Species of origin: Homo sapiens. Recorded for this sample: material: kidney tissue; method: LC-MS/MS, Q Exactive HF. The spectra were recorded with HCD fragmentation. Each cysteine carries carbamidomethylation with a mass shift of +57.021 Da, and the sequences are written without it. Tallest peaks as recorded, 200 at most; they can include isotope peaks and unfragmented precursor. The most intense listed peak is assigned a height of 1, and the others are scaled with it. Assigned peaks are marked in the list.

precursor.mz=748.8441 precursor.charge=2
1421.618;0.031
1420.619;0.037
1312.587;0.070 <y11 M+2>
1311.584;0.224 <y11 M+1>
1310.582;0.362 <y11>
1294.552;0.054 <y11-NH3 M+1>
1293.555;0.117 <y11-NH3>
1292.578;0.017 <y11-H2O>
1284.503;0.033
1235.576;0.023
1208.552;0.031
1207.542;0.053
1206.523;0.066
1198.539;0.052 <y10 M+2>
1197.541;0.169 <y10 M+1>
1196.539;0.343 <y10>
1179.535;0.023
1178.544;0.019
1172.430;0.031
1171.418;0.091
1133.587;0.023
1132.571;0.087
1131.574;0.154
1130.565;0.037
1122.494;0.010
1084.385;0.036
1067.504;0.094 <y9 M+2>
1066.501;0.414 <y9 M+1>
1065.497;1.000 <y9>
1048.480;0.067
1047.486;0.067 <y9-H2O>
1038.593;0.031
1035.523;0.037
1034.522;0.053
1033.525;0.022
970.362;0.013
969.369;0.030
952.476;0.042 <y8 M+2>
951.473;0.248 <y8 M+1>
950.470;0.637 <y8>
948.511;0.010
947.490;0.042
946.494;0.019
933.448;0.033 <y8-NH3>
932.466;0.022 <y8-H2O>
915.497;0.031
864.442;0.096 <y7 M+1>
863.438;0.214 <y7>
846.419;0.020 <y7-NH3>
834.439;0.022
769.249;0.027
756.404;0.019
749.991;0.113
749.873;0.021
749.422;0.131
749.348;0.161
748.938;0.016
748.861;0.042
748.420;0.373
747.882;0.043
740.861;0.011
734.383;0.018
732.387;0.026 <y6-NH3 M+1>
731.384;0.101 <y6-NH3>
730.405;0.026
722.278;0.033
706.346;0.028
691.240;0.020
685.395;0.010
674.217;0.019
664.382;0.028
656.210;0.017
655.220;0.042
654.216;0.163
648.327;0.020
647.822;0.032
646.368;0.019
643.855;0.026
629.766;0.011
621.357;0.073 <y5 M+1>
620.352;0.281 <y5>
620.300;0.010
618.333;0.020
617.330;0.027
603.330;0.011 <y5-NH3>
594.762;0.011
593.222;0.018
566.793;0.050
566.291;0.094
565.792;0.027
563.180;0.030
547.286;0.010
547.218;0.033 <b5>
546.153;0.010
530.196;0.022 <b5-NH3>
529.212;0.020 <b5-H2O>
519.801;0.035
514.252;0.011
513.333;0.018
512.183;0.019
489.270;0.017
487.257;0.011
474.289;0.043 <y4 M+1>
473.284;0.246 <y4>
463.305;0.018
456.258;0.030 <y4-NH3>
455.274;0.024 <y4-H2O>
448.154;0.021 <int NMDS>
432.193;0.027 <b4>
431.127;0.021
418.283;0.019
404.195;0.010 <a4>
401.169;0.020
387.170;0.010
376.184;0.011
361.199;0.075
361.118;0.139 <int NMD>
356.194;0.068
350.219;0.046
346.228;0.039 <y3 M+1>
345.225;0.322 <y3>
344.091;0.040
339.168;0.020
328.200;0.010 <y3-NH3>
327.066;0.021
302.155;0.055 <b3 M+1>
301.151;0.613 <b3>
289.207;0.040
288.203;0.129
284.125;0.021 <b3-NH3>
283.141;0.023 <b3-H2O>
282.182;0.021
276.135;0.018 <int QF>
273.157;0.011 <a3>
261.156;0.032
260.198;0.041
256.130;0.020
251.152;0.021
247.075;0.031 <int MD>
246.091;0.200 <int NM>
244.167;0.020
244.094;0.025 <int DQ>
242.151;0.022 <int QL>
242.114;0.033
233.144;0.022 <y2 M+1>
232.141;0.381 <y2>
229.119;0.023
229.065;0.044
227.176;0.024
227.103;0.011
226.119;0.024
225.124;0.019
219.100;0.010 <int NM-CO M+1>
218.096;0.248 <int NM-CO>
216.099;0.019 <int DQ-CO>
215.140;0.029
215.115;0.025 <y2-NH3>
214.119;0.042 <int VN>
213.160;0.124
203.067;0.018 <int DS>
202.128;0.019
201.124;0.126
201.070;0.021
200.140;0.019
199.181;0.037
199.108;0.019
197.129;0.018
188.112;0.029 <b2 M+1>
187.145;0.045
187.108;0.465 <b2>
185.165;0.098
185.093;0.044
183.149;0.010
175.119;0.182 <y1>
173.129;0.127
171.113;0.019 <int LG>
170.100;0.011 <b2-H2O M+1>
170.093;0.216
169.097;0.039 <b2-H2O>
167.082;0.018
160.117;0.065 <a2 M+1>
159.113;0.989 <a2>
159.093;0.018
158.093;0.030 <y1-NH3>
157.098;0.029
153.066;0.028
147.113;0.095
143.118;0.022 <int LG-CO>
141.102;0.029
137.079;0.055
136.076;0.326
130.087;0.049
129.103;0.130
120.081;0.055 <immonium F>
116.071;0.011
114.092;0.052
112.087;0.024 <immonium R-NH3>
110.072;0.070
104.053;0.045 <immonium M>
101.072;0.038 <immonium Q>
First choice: SVNMDSDQFQLGR
Chance of being right: 99%
Modifications: none
Formula: C61H97N19O23S
Cleavages seen: 10 of 12
Protein match: Unconventional myosin-Ie (MYO1E, Q12965)
Location: 661-673
Neutral mass: 1495.674 Da
Residues whose order the peaks leave open: S1-V2, D7-Q8